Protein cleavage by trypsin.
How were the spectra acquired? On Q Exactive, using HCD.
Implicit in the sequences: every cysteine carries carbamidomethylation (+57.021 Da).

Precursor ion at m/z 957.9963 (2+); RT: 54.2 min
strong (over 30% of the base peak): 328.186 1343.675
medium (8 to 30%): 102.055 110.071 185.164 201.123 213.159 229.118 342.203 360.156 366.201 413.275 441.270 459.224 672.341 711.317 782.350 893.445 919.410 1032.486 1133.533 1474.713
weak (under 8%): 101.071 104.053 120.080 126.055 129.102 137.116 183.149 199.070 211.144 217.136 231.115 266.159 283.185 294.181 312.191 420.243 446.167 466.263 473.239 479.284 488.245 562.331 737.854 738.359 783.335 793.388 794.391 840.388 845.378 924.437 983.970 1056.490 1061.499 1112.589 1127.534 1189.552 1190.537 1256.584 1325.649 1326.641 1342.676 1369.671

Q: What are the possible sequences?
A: VLDIMPLTLHACMHQK(+8.01) (very strong, 99%)

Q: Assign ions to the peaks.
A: 283.185 -> y2 | 420.243 -> y3 | 711.317 -> y5 | 782.350 -> y6 | 919.410 -> y7 | 1032.486 -> y8 | 1133.533 -> y9 | 1343.675 -> y11 | 672.341 -> y11(2+) | 1474.713 -> y12 | 737.854 -> y12(2+) | 213.159 -> b2 | 328.186 -> b3 | 441.270 -> b4 | 137.116 -> y1-18 | 266.159 -> y2-17 | 1326.641 -> y11-17 | 185.164 -> a2 | 413.275 -> a4 | 183.149 -> int PL-28 | 201.123 -> int LD-28 | 211.144 -> int PL | 229.118 -> int LD | 294.181 -> int PLT-18 | 312.191 -> int PLT | 342.203 -> int LDI | 360.156 -> int DIM | 473.239 -> int LDIM | 562.331 -> int PLTLH | 101.071 -> imm(Q) | 104.053 -> imm(M) | 110.071 -> imm(H) | 738.359 -> y12(2+) M+1

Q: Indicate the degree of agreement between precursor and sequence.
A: Using the theoretical m/z of 957.9957, one obtains an error of +0.6 ppm.